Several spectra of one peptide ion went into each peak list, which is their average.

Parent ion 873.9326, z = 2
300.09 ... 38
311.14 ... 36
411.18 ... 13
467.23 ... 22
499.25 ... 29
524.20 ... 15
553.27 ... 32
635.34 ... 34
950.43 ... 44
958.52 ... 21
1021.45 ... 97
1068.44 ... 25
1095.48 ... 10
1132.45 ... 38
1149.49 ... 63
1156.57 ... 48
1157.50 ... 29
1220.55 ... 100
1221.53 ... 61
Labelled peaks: 635.34 (y5); 950.43 (y8 +EDA); 1021.45 (y9 +A); 1149.49 (y10 +Q); 1220.55 (y11 +A); 300.09 (b3 +IEG); 1132.45 (y10-NH3); 1095.48 (b11-NH3); 499.25 (a5); 1221.53 (y11 isotope)
Peptide: IEGNLAQAEDAIM[Oxidation]LDK (very likely, 90%)
Mods: oxidation on M13; Elemental formula: C73H123N19O28S; Monoisotopic mass: 1745.8506 Da; Backbone bonds with an ion: 6 of 15; Stretches of unproven order: I1-G3, N4-L5, E9-A11, I12-K16

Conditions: Species sampled: Zea mays. The experiment used HCD for fragmentation. Fragment tolerance: 0.5 m/z.